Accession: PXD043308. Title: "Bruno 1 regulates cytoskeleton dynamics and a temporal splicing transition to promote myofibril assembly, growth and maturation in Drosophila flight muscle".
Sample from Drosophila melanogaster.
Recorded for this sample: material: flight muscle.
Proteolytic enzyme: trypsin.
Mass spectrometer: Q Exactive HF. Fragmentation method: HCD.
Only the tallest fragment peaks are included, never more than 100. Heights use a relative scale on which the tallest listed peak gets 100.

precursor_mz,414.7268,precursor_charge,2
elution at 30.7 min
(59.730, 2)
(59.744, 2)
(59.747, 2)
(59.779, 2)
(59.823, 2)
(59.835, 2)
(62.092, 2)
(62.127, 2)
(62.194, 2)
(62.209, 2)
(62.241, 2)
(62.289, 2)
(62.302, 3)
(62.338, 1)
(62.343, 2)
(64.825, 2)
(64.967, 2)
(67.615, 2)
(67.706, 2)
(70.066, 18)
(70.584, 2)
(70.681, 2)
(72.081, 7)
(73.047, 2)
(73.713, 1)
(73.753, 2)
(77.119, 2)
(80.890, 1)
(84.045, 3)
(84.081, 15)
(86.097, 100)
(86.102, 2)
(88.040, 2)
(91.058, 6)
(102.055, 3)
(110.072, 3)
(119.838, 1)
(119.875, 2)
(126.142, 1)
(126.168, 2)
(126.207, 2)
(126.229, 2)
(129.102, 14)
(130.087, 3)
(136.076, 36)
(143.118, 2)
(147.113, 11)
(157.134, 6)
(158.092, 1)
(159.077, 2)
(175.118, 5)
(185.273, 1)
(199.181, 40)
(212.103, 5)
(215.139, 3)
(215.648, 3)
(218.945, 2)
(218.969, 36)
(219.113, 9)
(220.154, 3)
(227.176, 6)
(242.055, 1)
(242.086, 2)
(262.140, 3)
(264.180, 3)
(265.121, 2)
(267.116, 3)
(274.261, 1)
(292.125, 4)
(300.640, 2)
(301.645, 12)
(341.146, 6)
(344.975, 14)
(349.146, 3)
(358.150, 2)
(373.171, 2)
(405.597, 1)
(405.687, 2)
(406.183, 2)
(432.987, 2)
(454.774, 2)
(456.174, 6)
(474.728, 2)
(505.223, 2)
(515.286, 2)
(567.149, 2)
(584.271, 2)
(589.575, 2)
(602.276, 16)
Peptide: LLPNEDK
Match probability: 0.75
Runners-up: n/a
Measured neutral mass: 827.439 Da
Explained peaks: 70.066 Imm-P; 84.045 Imm-E-H2O; 84.081 Imm-K-NH3; 86.097 Imm-L/I; 88.040 Imm-D; 102.055 Imm-E; 129.102 y1-H2O; 130.087 y1-NH3; 147.113 y1; 199.181 a2; 212.103 internal PN; 227.176 b2; 262.140 y2; 301.645 y5(2+); 341.146 internal PNE; 373.171 y3-H2O; 456.174 internal PNED; 505.223 y4; 584.271 y5-H2O; 602.276 y5